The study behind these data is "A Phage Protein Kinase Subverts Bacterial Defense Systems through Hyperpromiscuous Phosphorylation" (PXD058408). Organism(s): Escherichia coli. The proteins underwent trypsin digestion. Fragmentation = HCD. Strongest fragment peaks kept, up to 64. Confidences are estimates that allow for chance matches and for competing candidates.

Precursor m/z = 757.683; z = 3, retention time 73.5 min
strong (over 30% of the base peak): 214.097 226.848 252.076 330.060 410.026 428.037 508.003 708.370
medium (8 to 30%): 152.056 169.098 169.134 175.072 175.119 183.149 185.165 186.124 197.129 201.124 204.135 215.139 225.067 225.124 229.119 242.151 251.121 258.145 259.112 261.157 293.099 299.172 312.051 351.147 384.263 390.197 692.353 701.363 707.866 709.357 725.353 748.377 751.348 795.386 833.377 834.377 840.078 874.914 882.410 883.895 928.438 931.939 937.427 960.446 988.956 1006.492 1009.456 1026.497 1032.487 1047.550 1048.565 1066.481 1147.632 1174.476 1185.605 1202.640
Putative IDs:
#1 ELC[Carbamidomethyl]QNHNIPVELIQC[Glutathione]R	speculative
Explained peaks: {"175.12": "y1", "215.14": "a2", "225.12": "b2-H2O", "937.43": "y5", "1009.46": "b8", "1066.48": "y6"}